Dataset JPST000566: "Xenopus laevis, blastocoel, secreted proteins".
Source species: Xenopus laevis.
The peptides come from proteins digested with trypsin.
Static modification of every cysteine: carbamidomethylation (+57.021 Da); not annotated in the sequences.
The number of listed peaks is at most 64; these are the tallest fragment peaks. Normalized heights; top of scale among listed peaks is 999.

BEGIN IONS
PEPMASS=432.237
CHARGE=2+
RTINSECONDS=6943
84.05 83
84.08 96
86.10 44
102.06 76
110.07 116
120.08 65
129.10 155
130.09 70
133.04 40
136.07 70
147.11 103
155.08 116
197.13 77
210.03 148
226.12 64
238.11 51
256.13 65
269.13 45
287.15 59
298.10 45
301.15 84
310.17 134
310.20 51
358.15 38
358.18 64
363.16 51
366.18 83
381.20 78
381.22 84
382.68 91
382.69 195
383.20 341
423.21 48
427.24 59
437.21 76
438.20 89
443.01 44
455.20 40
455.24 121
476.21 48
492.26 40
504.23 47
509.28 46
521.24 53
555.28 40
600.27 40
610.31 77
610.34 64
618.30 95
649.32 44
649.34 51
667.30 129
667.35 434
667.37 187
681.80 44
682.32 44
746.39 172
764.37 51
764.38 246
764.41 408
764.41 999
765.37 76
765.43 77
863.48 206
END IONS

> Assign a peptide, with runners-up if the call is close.
  VPGTQAYK (confidence 99%)

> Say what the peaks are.
84.05 Q-NH3 immonium, 84.08 K-NH3 immonium, 129.10 y1-H2O, 130.09 y1-NH3, 136.07 Y immonium, 147.11 y1, 197.13 b2, 310.17 y2, 363.16 int QAY, 381.22 y3, 382.69 y7++, 423.21 precursor-H2O++, 492.26 y4-NH3, 509.28 y4, 610.31 y5, 649.32 y6-H2O, 667.35 y6, 746.39 y7-H2O, 764.38 y7

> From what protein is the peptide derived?
Uncharacterized protein (XELAEV_18039196mg, A0A974C7B9), residues 122 to 129 (other genes whose proteins hold it: 1).

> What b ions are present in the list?
b2.

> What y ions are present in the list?
y1, y2, y3, y4, y5, y6 and y7.

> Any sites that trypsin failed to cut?
No, none.